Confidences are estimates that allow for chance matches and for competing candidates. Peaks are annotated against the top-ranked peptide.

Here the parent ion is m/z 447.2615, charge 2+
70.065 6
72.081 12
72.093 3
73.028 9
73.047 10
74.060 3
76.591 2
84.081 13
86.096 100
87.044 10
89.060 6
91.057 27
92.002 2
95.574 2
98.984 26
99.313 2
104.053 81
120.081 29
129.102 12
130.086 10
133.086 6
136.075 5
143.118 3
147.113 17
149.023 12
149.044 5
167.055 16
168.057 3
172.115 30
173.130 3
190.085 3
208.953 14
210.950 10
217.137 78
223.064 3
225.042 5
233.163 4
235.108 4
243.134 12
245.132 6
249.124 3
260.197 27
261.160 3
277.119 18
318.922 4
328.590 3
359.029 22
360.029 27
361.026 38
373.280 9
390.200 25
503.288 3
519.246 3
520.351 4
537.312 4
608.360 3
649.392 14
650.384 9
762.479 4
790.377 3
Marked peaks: 84.08 = imm. K-NH3, 86.10 = imm. L/I, 104.05 = imm. M, 120.08 = imm. F, 129.10 = y1-H2O, 130.09 = y1-NH3, 147.11 = y1, 217.14 = a2, 233.16 = int. FI-CO, 243.13 = int. LE, 245.13 = b2, 249.12 = int. EF-CO, 260.20 = y2, 261.16 = int. FI, 277.12 = int. EF, 373.28 = y3, 390.20 = int. LEF, 503.29 = int. LEFI, 520.35 = y4, 649.39 = y5, 762.48 = y6
Interpretation: MLEFILK
Confidence in the match: probable, 95%
Mods: none
Chemical formula: C43H72N8O10S
Precursor mass error: -0.9 ppm
Stretches of unproven order: none

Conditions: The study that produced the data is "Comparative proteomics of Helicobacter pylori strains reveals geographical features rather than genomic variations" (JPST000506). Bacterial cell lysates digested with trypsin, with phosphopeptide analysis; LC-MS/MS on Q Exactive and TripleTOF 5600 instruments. Sample details: organism: Helicobacter pylori. The protease here was trypsin.